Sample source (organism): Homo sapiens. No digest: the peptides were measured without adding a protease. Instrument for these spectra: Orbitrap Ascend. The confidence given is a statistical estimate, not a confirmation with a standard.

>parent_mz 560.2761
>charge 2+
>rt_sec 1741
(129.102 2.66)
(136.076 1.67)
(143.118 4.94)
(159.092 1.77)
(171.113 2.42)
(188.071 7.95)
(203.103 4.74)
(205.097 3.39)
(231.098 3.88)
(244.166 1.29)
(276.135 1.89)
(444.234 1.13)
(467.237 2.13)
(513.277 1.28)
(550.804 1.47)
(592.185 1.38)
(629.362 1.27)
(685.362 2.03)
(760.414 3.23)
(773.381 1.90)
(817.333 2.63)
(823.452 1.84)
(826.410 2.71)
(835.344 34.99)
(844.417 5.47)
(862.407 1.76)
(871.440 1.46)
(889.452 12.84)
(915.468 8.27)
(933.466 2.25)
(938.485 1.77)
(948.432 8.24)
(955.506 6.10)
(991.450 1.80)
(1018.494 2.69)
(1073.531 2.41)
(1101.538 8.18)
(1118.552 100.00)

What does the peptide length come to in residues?
Residues: 9.

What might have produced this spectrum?
TEEERKAAW, 99%

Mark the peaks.
205.097: y(1)
276.135: y(2)
760.414: y(6)
889.452: y(7)
1018.494: y(8)
231.098: b(2)
773.381: b(6)
844.417: b(7)
871.440: y(7)-H2O
826.410: b(7)-H2O
203.103: a(2)
159.092: imm W